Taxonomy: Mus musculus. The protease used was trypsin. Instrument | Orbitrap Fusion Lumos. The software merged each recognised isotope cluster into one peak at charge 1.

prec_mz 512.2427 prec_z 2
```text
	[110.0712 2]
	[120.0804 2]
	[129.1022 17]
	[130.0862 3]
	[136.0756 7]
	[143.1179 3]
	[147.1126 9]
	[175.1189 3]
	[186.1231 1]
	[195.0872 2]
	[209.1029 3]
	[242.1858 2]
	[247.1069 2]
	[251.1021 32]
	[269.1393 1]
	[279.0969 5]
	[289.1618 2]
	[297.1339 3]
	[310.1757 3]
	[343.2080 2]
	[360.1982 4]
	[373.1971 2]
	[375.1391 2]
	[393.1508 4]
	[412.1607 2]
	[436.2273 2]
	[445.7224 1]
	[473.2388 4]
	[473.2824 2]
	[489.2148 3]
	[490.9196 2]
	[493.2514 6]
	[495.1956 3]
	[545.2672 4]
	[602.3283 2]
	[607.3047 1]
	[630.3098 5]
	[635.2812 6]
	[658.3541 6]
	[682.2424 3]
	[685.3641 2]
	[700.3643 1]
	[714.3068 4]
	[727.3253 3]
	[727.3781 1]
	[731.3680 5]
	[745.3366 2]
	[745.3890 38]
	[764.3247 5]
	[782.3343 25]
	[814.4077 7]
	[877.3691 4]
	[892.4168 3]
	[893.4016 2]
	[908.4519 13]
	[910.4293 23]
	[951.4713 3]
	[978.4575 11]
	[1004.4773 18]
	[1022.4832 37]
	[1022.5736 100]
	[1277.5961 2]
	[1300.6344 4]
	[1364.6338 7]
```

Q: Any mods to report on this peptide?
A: Yes. The peptide carries the following: carbamidomethylation on K4.

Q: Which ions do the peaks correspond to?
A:
| m/z | ion |
|---|---|
| 129.1022 | y1-H2O |
| 130.0862 | y1-NH3 |
| 136.0756 | imm Y |
| 147.1126 | y1 |
| 251.1021 | a2 |
| 279.0969 | b2 |
| 310.1757 | y2 |
| 373.1971 | y5++ |
| 445.7224 | y6-H2O++ |
| 473.2388 | y3 |
| 658.3541 | y4 |
| 714.3068 | b5 |
| 727.3781 | y5-H2O |
| 745.3890 | y5 |
| 877.3691 | b6 |
| 908.4519 | y6 |

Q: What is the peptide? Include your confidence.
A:
#1 DYSK(+57.02)YYK, 90%

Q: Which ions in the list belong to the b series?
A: b2, b5 and b6.

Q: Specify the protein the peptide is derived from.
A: Keratin, type I cytoskeletal 10 (Krt10, P02535), residues 193 to 199 (other genes whose proteins hold it: 1).